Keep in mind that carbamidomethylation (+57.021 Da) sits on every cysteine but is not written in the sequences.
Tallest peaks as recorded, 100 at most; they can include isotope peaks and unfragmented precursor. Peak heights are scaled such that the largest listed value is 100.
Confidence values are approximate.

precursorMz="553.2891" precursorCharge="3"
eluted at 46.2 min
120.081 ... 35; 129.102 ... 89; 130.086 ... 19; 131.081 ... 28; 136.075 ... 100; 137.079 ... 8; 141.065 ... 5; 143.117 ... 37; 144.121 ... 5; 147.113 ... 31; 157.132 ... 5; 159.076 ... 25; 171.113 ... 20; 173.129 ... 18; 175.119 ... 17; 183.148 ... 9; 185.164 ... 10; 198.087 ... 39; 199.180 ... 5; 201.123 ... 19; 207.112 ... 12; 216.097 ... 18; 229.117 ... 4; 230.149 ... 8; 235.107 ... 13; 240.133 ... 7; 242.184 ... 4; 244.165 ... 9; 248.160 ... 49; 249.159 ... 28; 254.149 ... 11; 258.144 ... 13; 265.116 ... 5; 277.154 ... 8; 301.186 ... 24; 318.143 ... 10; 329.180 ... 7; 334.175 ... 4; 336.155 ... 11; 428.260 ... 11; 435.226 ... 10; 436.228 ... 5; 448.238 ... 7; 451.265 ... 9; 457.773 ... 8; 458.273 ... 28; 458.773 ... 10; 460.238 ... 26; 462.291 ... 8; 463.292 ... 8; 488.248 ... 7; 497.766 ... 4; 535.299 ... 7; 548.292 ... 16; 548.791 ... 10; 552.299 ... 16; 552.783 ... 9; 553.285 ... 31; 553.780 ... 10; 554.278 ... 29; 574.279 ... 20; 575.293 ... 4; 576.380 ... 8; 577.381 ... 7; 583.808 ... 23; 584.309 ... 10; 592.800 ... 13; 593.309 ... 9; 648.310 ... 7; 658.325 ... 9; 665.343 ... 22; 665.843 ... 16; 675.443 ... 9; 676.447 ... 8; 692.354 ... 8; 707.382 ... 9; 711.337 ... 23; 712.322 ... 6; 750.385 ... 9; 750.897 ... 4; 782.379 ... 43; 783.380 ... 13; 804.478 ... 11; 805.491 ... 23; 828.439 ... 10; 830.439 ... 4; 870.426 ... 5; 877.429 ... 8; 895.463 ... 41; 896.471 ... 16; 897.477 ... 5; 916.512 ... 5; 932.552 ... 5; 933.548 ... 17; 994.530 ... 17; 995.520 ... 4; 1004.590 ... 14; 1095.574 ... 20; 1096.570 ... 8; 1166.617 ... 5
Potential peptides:
#1 ASGLYATVIAHNPDTK	confident, 99%
PTMs: none; Formula: C73H116N20O24; Mass error: -1.0 ppm; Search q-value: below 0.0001; Observed mass: 1656.845 Da; Order not fixed by the main ion series: A1-S2, P13-D14
Fragment matches:
y1-H2O: 129.102
y1-NH3: 130.086
a2: 131.081
Imm-Y: 136.075
Imm-Y isotope: 137.079
b2-H2O: 141.065
internal GL-CO: 143.117
internal GL-CO isotope: 144.121
y1: 147.113
b2: 159.076
internal GL: 171.113
internal TV-CO: 173.129
b3-H2O: 198.087
internal TV: 201.123
internal YA-CO: 207.112
b3: 216.097
y2-H2O: 230.149
internal YA: 235.107
internal SGL-H2O: 240.133
y2: 248.160
internal LY-CO: 249.159
internal SGL: 258.144
internal LY: 277.154
a4: 301.186
internal YAT-H2O: 318.143
b4: 329.180
internal GLY: 334.175
internal YAT: 336.155
internal IAHN: 436.228
y8^2: 448.238
y4: 460.238
y9^2: 497.766
y10^2: 548.292
y10^2 isotope: 548.791
p^3: 553.285
y5: 574.279
y11-NH3^2: 575.293
y11^2: 583.808
y11^2 isotope: 584.309
y12^2: 665.343
y12^2 isotope: 665.843
y6: 711.337
y14^2: 750.385
y7: 782.379
y7 isotope: 783.380
y8: 895.463
y8 isotope: 896.471
y8 2nd isotope: 897.477
y9: 994.530
y10: 1095.574
y10 isotope: 1096.570
y11: 1166.617

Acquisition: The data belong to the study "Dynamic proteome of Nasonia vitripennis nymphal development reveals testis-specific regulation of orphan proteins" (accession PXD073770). The biological material was derived from Nasonia vitripennis. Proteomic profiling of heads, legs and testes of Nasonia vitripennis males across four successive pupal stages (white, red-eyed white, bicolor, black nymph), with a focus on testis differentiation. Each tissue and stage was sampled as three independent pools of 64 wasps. The protease here was trypsin. Measurements were performed with Q Exactive HF as the instrument.